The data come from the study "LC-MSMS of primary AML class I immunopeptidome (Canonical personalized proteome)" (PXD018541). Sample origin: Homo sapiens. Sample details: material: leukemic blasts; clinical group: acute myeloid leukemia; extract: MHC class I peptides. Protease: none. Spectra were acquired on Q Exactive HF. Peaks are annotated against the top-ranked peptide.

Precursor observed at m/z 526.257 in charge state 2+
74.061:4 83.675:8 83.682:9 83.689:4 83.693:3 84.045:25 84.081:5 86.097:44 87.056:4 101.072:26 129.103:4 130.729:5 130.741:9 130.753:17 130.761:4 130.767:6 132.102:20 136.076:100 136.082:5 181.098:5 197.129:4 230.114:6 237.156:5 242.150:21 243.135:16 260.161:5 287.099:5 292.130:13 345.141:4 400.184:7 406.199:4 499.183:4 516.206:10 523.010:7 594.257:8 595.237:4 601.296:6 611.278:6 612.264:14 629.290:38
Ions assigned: a1 at 74.061 | imm(Q-NH3) at 84.045 | imm(L/I) at 86.097 | imm(N) at 87.056 | imm(Q) at 101.072 | y1 at 132.102 | imm(Y) at 136.076 | b2 at 230.114 | y2-H2O at 242.150 | y2-NH3 at 243.135 | y2 at 260.161 | int(DGN) at 287.099 | int(YQ) at 292.130 | b3 at 345.141 | int(DGNI) at 400.184 | y3-NH3 at 406.199 | b5-NH3 at 499.183 | b5 at 516.206 | a6 at 601.296 | b6-H2O at 611.278 | b6-NH3 at 612.264 | b6 at 629.290
Candidate sequences:
1. TQDGNIYQL (prob. 99%)
Chemical formula: C45H70N12O17 | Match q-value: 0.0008 | Taxon: Homo sapiens